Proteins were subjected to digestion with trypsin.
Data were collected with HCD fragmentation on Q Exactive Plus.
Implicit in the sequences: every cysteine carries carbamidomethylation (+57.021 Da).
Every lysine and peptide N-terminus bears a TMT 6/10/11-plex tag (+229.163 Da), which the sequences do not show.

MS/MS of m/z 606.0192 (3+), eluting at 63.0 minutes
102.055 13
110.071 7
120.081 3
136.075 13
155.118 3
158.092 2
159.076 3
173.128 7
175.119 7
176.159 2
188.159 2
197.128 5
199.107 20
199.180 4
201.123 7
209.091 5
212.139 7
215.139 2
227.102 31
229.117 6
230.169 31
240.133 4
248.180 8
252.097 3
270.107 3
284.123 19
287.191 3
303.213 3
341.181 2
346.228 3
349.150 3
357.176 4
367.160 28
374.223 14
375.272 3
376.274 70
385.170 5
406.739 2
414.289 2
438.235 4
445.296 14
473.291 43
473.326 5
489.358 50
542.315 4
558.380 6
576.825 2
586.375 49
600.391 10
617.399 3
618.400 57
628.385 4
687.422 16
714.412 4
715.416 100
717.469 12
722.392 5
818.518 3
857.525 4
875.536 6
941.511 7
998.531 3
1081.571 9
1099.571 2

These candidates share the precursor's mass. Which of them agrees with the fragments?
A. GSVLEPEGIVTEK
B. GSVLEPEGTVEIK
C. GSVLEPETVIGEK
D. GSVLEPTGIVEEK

GSVLEPEGTVEIK, choice B. b and y ions with a match: 10 for A, 14 for B, 8 for C and 6 for D.

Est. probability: 99%
Ions assigned:
102.055  immonium E
159.076  internal GT
173.128  internal TV-CO
199.107  internal EP-CO
201.123  internal TV
209.091  internal EP-H2O
227.102  internal EP
229.117  internal VE
230.169  tag ion
284.123  internal PEG
287.191  b1
346.228  a2
374.223  b2
376.274  y1
385.170  internal PEGT
445.296  a3
473.291  b3
489.358  y2
542.315  y8-H2O++
558.380  a4
586.375  b4
600.391  y3-H2O
618.400  y3
687.422  a5
715.416  b5
717.469  y4
818.518  y5
857.525  y6-H2O
875.536  y6
941.511  b7
998.531  b8
1081.571  b9-H2O
1099.571  b9